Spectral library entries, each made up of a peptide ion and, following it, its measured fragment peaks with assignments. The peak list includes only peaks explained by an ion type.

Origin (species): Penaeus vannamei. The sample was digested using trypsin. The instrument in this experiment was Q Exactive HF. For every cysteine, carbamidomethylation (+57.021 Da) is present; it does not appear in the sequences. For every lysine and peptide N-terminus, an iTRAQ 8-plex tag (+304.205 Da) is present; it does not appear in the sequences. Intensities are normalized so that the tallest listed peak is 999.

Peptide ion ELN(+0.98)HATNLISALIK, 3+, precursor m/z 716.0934
- 543.279 / 999 b7^2
- 451.315 / 797 y1
- 599.820 / 736 b8^2
- 534.272 / 620 b7-H2O^2
- 400.215 / 586 b4^2
- 835.555 / 424 y5
- 434.253 / 406 b1
- 564.399 / 399 y2
- 662.363 / 347 b3
- 547.337 / 323 b2
- 110.071 / 290 imm. H
- 435.733 / 276 b5^2
- 486.259 / 248 b6^2
- 690.872 / 247 b10-H2O^2
- 477.253 / 221 b6-H2O^2
- 677.485 / 198 y3
- 590.816 / 168 b8-H2O^2
- 799.426 / 156 b4
- 948.635 / 145 y6
- 748.526 / 120 y4
- 426.729 / 101 b5-H2O^2
- 656.367 / 99 b9^2
- 726.393 / 91 b11-H2O^2
- 870.469 / 86 b5
- 391.209 / 81 b4-H2O^2
- 272.161 / 81 int. ISA
Match probability: 99%

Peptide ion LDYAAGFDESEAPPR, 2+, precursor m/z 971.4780
- 533.317 / 999 b2
- 418.290 / 929 b1
- 440.260 / 544 y4
- 352.196 / 480 y3-NH3
- 1409.629 / 456 y13
- 785.378 / 437 y7
- 369.223 / 391 y3
- 1524.660 / 262 y14
- 175.119 / 259 y1
- 656.336 / 236 y6
- 767.415 / 229 b4
- 1246.564 / 211 y12
- 696.384 / 209 b3
- 1175.534 / 204 y11
- 390.295 / 181 a1
- 1104.494 / 170 y10
- 255.143 / 139 y2-NH3
- 838.454 / 139 b5
- 1157.580 / 119 b8
- 895.478 / 94 b6
- 136.075 / 82 imm. Y
- 668.379 / 79 a3
- 900.393 / 73 y8
- 272.170 / 70 y2
Match probability: 99%